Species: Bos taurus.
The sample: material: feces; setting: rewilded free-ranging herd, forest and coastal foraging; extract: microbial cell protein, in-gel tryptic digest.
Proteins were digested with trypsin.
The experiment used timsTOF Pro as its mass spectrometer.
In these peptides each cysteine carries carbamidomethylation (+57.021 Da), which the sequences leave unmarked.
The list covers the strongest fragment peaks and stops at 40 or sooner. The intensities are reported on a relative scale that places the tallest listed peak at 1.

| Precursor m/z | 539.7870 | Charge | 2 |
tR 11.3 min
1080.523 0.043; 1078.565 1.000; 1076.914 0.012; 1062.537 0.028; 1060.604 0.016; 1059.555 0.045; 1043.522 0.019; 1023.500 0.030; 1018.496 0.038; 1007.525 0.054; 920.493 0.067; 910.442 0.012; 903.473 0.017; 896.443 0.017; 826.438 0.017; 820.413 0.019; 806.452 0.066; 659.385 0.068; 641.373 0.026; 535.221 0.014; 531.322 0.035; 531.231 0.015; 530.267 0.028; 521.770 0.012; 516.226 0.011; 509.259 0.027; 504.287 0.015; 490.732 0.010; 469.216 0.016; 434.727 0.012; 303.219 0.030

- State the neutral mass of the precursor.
  Take the m/z, subtract 1.00728, multiply what remains by 2, and you get 1077.559 Da.

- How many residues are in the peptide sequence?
  9 residues.

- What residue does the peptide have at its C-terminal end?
  Lysine, i.e. K.

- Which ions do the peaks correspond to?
  1078.565 is precursor; 659.385 is y5; 920.493 is y7; 806.452 is y6; 1007.525 is y8; 531.322 is y4; 303.219 is y2; 641.373 is y5-H2O; 903.473 is y7-NH3

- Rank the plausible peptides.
  ASNFQLDRK - 0.99

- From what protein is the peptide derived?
  Pancreatic lipase-related protein 2 (PNLIPRP2, A5PK46), residues 80 to 88.

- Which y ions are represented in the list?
  y2, y4, y5, y6, y7 and y8.